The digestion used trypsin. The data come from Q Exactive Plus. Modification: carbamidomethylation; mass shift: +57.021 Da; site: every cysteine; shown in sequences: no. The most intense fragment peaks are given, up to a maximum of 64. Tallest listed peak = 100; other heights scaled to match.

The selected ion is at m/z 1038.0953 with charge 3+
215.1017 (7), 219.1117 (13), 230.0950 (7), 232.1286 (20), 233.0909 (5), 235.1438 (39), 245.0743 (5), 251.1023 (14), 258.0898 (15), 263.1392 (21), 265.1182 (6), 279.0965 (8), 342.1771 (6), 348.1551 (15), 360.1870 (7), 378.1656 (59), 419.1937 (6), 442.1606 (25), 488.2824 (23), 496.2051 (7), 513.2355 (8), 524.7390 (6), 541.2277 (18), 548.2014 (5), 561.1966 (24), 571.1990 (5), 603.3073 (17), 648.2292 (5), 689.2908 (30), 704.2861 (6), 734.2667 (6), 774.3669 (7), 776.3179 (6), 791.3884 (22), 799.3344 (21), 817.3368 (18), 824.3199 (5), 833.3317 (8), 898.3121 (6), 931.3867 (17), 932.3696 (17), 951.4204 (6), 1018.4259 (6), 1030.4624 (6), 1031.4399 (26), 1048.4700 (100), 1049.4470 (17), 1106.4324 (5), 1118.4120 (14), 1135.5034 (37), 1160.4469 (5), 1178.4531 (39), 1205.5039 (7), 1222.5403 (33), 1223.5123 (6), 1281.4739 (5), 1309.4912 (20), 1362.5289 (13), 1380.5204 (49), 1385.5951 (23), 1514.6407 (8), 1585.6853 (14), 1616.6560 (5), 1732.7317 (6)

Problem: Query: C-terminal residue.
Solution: Valine, symbol V.

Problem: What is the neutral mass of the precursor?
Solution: 3111.264 Da; that is (m/z − 1.00728) times 3.

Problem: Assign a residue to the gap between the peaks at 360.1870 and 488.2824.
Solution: The gap is 128.0954, which matches lysine (K), residue mass 128.0950.

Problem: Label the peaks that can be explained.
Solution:
232.1286  y2+
360.1870  y3+
488.2824  y4+
603.3073  y5+
791.3884  y7+
951.4204  y8+
1048.4700  y9+
524.7390  y9++
1135.5034  y10+
1222.5403  y11+
1385.5951  y12+
1514.6407  y13+
1585.6853  y14+
1732.7317  y15+
263.1392  b2+
378.1656  b3+
541.2277  b4+
704.2861  b5+
833.3317  b6+
1178.4531  b9+
1309.4912  b10+
1380.5204  b11+
215.1017  y2-NH3+
342.1771  y3-H2O+
774.3669  y7-NH3+
1030.4624  y9-H2O+
1031.4399  y9-NH3+
1205.5039  y11-NH3+
1160.4469  b9-H2O+
1362.5289  b11-H2O+
235.1438  a2+
513.2355  a4+
219.1117  internal AF
230.0950  internal PC-CO
233.0909  internal YS-H2O
245.0743  internal DE
251.1023  internal YS
258.0898  internal PC
279.0965  internal YD
348.1551  internal FAE
419.1937  internal AFAE
442.1606  internal YDY
561.1966  internal PCSTD
571.1990  internal DYYE
689.2908  internal PCSTDK

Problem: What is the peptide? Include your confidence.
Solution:
#1 VYDYYETDEMAFAEYSSPCSTDKQNV, 99%

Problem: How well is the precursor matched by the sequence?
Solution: Referenced to the computed m/z of 1038.0952, the error is +0.1 ppm.